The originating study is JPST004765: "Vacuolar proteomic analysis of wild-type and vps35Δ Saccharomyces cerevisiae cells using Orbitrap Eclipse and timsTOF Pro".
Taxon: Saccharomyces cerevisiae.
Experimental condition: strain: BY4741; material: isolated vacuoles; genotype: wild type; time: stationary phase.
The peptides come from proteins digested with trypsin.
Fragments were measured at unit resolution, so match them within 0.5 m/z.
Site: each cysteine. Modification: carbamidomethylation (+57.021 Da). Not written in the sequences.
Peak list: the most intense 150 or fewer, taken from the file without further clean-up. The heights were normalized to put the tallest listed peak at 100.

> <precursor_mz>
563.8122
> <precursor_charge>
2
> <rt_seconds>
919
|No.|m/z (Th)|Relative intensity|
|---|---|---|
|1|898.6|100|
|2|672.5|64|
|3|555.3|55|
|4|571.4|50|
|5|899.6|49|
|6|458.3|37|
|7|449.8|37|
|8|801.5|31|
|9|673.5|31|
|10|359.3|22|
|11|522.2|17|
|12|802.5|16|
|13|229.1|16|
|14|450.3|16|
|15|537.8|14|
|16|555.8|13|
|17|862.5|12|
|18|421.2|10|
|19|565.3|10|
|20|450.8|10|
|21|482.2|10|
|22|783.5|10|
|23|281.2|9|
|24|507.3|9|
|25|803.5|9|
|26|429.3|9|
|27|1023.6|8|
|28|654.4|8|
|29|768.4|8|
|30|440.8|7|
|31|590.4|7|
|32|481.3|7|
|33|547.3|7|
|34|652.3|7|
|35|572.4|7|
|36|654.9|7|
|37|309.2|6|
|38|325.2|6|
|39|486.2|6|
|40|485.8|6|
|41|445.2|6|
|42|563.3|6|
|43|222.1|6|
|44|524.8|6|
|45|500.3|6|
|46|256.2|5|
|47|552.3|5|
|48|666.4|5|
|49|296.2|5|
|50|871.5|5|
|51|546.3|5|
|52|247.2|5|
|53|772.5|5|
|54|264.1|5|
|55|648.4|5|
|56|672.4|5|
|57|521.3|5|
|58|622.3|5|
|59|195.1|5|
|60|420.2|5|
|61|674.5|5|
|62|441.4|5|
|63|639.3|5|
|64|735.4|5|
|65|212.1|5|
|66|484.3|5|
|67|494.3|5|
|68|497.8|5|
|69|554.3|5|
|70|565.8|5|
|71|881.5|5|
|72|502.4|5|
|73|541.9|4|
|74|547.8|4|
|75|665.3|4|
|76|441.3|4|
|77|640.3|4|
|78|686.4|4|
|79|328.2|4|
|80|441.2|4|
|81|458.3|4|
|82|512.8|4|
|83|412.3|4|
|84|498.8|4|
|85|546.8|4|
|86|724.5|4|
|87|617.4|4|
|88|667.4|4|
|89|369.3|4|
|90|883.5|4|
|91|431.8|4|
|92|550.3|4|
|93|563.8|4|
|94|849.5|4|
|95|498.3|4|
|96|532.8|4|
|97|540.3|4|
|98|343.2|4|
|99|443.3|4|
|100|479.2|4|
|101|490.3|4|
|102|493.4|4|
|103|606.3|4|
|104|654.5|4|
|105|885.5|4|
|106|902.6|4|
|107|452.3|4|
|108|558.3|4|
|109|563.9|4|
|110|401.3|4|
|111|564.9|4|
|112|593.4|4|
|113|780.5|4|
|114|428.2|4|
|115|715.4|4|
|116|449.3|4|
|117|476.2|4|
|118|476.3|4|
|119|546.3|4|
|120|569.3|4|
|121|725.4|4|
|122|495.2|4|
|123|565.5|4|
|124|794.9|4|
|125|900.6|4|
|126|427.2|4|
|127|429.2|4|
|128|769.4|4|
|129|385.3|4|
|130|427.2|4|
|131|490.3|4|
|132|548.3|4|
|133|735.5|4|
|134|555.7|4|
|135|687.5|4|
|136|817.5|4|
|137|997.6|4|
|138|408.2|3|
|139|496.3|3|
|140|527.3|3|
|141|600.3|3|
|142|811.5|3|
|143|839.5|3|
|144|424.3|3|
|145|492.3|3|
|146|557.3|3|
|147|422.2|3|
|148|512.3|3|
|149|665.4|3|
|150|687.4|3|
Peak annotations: 898.6 -> y8, 672.5 -> y6, 571.4 -> y5, 899.6 -> y8 M+1, 458.3 -> y4, 449.8 -> y8++, 801.5 -> y7, 673.5 -> y6 M+1, 359.3 -> y3, 802.5 -> y7 M+1, 229.1 -> b2, 783.5 -> y7-H2O, 768.4 -> b7, 652.3 -> b6-NH3, 572.4 -> y5 M+1, 309.2 -> b3-NH3, 212.1 -> b2-NH3, 654.5 -> y6-H2O, 427.2 -> a4, 769.4 -> b7 M+1, 839.5 -> b8
Likeliest peptide: NNPETLVALR (99%)
Formula: C48H83N15O16; Matched intensity: 41%; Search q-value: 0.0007; Source protein: Pyruvate kinase 1 (CDC19, P00549); Measured neutral mass: 1125.610 Da; Termini: one end was not made by the enzyme